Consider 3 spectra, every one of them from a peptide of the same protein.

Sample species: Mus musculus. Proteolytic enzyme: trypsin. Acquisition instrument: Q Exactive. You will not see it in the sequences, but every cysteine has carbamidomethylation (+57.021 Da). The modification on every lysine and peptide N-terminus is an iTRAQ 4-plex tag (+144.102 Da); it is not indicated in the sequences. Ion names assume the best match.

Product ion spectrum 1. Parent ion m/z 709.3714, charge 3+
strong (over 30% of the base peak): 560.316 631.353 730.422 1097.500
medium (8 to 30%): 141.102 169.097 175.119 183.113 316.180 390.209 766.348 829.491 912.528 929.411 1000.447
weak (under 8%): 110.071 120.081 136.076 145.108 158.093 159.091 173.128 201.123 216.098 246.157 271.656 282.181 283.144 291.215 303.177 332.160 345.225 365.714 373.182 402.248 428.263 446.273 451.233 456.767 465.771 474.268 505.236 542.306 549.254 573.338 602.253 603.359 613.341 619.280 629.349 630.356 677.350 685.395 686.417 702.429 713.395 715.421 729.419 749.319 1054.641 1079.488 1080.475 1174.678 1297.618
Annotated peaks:
y1 +R 175.119
y2 +Q 303.177
y3 +S 390.209
y4 +D 505.236
y5 +N 619.280
y6 +F 766.348
y7 +Y 929.411
y8 +A 1000.447
y9 +P 1097.500
y9++ 549.254
y11 +TV 1297.618
b1 +T 246.157
b2 +V 345.225
b3 +T 446.273
b4 +N 560.316
b5 +A 631.353
b6 +V 730.422
b7 +V 829.491
y1-NH3 158.093
y3-NH3 373.182
y5-NH3 602.253
y6-NH3 749.319
y9-H2O 1079.488
y9-NH3 1080.475
b3-H2O 428.263
b4-H2O 542.306
b5-H2O 613.341
b6-NH3 713.395
b8-H2O 912.528
a5 603.359
a6 702.429
PA-CO internal 141.102
PA internal 169.097
VT-CO internal 173.128
VT-H2O internal 183.113
VT internal 201.123
TN internal 216.098
PAY internal 332.160
F immonium 120.081
Y immonium 136.076
tag ion 145.108
Peptide: TVTNAVVTVPAYFNDSQR (secure)

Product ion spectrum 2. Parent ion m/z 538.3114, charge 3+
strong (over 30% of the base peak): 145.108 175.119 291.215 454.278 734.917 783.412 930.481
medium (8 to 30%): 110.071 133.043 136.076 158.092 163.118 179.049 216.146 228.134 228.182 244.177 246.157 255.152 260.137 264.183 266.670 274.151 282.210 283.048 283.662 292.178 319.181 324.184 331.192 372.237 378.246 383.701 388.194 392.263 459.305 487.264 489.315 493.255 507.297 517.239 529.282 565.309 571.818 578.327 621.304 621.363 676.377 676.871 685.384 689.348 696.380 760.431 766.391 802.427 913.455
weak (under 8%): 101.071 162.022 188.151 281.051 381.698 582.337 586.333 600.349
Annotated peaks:
y1 +K 291.215
y2 +T 392.263
y4 +GE 578.327
y6++ +YK 507.297
y7++ +E 571.818
y9++ +QV 685.384
b1 +V 244.177
b2 +Q 372.237
b4 +VE 600.349
y9-H2O++ 676.377
y9-NH3++ 676.871
b3-NH3 454.278
b4-H2O 582.337
EYK internal 565.309
Q immonium 101.071
Y immonium 136.076
tag ion 145.108
Peptide: VQVEYKGETK (secure)

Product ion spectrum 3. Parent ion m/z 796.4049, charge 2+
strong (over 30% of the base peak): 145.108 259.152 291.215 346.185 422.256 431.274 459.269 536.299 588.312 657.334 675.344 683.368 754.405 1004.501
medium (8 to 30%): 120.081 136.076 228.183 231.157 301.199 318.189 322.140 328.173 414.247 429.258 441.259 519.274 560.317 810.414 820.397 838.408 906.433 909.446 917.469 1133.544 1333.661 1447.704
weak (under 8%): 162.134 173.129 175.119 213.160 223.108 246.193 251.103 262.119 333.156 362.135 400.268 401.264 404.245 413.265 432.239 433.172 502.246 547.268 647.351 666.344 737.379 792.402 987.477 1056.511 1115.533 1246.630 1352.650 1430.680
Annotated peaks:
y1 +K 291.215
y2 +M 422.256
y3 +N 536.299
y4 +F 683.368
y5 +A 754.405
y6 +Y 917.469
y7 +S 1004.501
y8 +E 1133.544
y9 +L 1246.630
y10 +S 1333.661
b1 +N 259.152
b2 +S 346.185
b3 +L 459.269
b4 +E 588.312
b5 +S 675.344
b6 +Y 838.408
b7 +A 909.446
b8 +F 1056.511
y2-H2O 404.245
y3-NH3 519.274
y4-NH3 666.344
y5-NH3 737.379
y7-NH3 987.477
y8-H2O 1115.533
b2-H2O 328.173
b3-H2O 441.259
b5-H2O 657.334
b6-H2O 820.397
a1 231.157
a2 318.189
a3 431.274
a4 560.317
a5 647.351
a6 810.414
SY-CO internal 223.108
SY internal 251.103
FN internal 262.119
SYA internal 322.140
AFN internal 333.156
F immonium 120.081
Y immonium 136.076
tag ion 145.108
Peptide: NSLESYAFNMK (secure)

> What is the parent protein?
Heat shock cognate 71 kDa protein (Hspa8, P63017).

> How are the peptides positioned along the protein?
VQVEYKGETK (103-112), TVTNAVVTVPAYFNDSQR (138-155), NSLESYAFNMK (540-550).

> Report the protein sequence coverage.
6%, that is 39 of 646 residues.